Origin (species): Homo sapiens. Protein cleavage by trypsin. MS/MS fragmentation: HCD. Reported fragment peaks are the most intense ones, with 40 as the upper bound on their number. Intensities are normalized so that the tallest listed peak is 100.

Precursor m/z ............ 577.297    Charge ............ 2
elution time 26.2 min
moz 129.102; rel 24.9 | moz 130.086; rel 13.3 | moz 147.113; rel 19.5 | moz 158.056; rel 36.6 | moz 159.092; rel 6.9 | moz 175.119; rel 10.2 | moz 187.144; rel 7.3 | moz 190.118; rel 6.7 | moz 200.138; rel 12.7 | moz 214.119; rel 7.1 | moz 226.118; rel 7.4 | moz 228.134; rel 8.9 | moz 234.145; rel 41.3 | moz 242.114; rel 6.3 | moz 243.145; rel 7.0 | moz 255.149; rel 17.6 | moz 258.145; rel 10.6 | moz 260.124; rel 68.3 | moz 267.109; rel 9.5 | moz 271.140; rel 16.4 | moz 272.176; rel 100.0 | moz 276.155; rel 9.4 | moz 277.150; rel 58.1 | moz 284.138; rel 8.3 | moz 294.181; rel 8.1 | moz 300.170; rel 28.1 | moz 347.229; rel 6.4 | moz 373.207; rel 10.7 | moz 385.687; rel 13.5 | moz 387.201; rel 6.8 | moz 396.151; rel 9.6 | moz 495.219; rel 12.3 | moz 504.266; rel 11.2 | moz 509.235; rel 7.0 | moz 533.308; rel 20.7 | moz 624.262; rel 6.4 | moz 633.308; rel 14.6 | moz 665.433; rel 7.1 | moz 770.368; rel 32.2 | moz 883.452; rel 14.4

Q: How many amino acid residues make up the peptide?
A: A total of 9 residues.

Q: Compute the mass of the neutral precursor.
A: 1152.579 Da = 2 × (m/z − 1.00728).

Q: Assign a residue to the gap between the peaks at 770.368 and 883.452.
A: They sit 113.084 apart, and that matches leucine or isoleucine (L/I) (residue mass 113.084).

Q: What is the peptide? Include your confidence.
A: [Carbamyl]-NIIHEEVEK 99%

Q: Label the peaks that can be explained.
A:
y_1 +K: 147.11
y_2 +E: 276.16
y_4 +EV: 504.27
y_5 +E: 633.31
y_6 +H: 770.37
y_6^2+: 385.69
y_7 +I: 883.45
b_1 +[Carbamyl]-N: 158.06
b_2 +I: 271.14
y_1-18: 129.10
y_1-17: 130.09
y_2-18: 258.15
a_2: 243.15
int(HEE): 396.15
int(HEEV): 495.22
int(IHEE): 509.24

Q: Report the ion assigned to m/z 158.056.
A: At m/z 158.056 the ion is b_1, which denotes the first residue (N), charge 1+.

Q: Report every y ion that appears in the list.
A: y1, y2, y4, y5, y6 and y7.

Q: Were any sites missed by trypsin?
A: No site was missed.

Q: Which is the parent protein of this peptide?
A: Interferon-induced GTP-binding protein Mx2 (MX2, P20592), residues 474 to 482.